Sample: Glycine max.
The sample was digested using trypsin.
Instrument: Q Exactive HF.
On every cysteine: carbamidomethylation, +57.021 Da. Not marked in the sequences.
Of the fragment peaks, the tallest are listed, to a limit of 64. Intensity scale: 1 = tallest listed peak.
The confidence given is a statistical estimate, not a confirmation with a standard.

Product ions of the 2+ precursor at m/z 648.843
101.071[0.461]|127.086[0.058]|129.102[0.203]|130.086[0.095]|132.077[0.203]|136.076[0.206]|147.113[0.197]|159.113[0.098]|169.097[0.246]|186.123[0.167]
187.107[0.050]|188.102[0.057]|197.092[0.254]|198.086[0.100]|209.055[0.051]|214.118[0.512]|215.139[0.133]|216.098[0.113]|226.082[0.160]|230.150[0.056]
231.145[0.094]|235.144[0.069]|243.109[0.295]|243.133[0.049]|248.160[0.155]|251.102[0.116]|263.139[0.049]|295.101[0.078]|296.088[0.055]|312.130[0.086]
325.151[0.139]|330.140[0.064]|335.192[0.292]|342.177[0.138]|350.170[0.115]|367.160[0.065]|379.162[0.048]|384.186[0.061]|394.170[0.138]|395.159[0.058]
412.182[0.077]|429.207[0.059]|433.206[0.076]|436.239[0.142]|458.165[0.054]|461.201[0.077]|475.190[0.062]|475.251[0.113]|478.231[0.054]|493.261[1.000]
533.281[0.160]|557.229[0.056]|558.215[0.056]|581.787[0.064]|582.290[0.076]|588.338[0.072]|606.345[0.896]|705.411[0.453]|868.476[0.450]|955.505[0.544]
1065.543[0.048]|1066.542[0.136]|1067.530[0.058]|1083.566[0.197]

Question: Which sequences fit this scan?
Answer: VNQSYVIGTSTK
ID confidence: 99%

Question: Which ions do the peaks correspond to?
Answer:
m/z 147.113: y1
m/z 248.160: y2
m/z 335.192: y3
m/z 436.239: y4
m/z 493.261: y5
m/z 606.345: y6
m/z 705.411: y7
m/z 868.476: y8
m/z 955.505: y9
m/z 1083.566: y10
m/z 214.118: b2
m/z 342.177: b3
m/z 429.207: b4
m/z 129.102: y1-H2O
m/z 130.086: y1-NH3
m/z 230.150: y2-H2O
m/z 475.251: y5-H2O
m/z 588.338: y6-H2O
m/z 1066.542: y10-NH3
m/z 533.281: y10-H2O^2
m/z 197.092: b2-NH3
m/z 325.151: b3-NH3
m/z 412.182: b4-NH3
m/z 186.123: a2
m/z 188.102: internal QS-CO
m/z 198.086: internal QS-H2O
m/z 216.098: internal QS
m/z 235.144: internal YV-CO
m/z 243.109: internal NQ
m/z 251.102: internal SY
m/z 263.139: internal YV
m/z 312.130: internal NQS-H2O
m/z 330.140: internal NQS
m/z 350.170: internal SYV
m/z 379.162: internal QSY
m/z 478.231: internal QSYV
m/z 101.071: Imm-Q
m/z 136.076: Imm-Y

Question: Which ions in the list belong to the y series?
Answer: y1, y2, y3, y4, y5, y6, y7, y8, y9 and y10.